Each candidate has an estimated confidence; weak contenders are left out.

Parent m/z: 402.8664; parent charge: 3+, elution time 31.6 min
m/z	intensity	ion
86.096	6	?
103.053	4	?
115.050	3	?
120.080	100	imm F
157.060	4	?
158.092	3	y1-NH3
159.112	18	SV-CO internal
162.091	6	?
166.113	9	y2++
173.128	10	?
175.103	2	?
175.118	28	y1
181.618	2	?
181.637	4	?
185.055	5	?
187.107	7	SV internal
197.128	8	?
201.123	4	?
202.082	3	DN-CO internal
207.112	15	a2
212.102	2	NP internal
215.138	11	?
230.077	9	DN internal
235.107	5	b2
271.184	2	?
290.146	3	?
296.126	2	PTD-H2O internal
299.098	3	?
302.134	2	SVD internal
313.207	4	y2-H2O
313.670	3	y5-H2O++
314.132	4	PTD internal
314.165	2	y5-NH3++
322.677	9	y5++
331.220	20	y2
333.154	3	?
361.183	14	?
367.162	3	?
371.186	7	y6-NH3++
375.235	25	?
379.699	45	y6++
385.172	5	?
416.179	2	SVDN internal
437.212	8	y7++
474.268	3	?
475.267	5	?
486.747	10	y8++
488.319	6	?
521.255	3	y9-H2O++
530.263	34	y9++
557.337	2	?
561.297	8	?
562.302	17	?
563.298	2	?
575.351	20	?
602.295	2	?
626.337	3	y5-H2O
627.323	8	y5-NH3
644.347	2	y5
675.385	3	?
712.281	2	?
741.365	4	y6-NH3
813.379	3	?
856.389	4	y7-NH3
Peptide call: FSVDNPTDRR (firm)
Modifications: none
Monoisotopic mass: 1205.5789 Da
Precursor error: -1.3 ppm
Measured neutral mass: 1205.577 Da

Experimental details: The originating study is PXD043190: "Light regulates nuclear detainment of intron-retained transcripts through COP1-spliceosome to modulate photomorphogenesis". Origin (species): Arabidopsis thaliana. The sample: genotype: DCS1 overexpression (YFP tag); treatment: immunoprecipitation bait DCS1 (YFP tag). Protein digestion was performed with trypsin. The peptide ions were fragmented by HCD; the mass spectrometer was Orbitrap Fusion.